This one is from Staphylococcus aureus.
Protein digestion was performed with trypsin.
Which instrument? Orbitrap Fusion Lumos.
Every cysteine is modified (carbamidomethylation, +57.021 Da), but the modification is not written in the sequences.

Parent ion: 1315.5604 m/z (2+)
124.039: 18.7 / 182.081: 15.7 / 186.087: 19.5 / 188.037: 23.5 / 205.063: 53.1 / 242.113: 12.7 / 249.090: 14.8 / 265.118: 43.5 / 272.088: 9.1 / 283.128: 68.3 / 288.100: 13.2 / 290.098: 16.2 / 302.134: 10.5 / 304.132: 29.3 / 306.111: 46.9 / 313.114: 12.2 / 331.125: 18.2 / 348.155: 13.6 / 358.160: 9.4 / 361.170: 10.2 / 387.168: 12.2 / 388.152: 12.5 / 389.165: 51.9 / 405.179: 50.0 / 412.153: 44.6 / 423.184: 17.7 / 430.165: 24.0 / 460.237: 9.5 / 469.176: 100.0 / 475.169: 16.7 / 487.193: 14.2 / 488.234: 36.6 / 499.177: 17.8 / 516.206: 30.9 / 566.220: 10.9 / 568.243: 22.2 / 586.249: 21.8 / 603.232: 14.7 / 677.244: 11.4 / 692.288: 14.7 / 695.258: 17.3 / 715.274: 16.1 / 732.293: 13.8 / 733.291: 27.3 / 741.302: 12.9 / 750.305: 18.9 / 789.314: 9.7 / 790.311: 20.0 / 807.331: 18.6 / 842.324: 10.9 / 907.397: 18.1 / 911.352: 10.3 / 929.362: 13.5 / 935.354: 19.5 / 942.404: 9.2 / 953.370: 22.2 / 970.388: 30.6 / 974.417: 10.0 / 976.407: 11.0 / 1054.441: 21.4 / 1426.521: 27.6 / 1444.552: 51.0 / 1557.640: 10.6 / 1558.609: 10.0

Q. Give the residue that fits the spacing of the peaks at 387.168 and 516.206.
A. They sit 129.038 apart, and that matches glutamate (E) (residue mass 129.043).

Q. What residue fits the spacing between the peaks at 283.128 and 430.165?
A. Gap of 147.037 observed, consistent with residue mass 147.035 for methionine (M) with oxidation.

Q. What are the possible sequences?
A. NASNESFGYTEDEIVSSDVVGM(+15.99)TY
Posterior probability: 99%

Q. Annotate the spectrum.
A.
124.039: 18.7 n/a / 182.081: 15.7 y1 / 186.087: 19.5 b2 / 188.037: 23.5 n/a / 205.063: 53.1 int(GM(+15.99)) / 242.113: 12.7 n/a / 249.090: 14.8 int(M(+15.99)T) / 265.118: 43.5 y2-H2O / 272.088: 9.1 int(SSD-H2O) / 283.128: 68.3 y2 / 288.100: 13.2 int(GM(+15.99)T-H2O) / 290.098: 16.2 int(SSD) / 302.134: 10.5 int(SDV) / 304.132: 29.3 int(VGM(+15.99)) / 306.111: 46.9 int(GM(+15.99)T) / 313.114: 12.2 int(SNE-H2O) / 331.125: 18.2 int(SNE) / 348.155: 13.6 n/a / 358.160: 9.4 int(DEI) / 361.170: 10.2 n/a / 387.168: 12.2 b4 / 388.152: 12.5 n/a / 389.165: 51.9 int(VSSD) / 405.179: 50.0 int(VGM(+15.99)T) / 412.153: 44.6 y3-H2O / 423.184: 17.7 n/a / 430.165: 24.0 y3 / 460.237: 9.5 n/a / 469.176: 100.0 y4-H2O / 475.169: 16.7 int(TEDE) / 487.193: 14.2 y4 / 488.234: 36.6 n/a / 499.177: 17.8 b5-NH3 / 516.206: 30.9 b5 / 566.220: 10.9 n/a / 568.243: 22.2 y5-H2O / 586.249: 21.8 y5 / 603.232: 14.7 b6 / 677.244: 11.4 n/a / 692.288: 14.7 n/a / 695.258: 17.3 n/a / 715.274: 16.1 n/a / 732.293: 13.8 b7-H2O / 733.291: 27.3 b7-NH3 / 741.302: 12.9 n/a / 750.305: 18.9 b7 / 789.314: 9.7 b8-H2O / 790.311: 20.0 b8-NH3 / 807.331: 18.6 b8 / 842.324: 10.9 n/a / 907.397: 18.1 n/a / 911.352: 10.3 n/a / 929.362: 13.5 n/a / 935.354: 19.5 n/a / 942.404: 9.2 n/a / 953.370: 22.2 b9-NH3 / 970.388: 30.6 b9 / 974.417: 10.0 y9 / 976.407: 11.0 n/a / 1054.441: 21.4 n/a / 1426.521: 27.6 b13-H2O / 1444.552: 51.0 b13 / 1557.640: 10.6 b14 / 1558.609: 10.0 n/a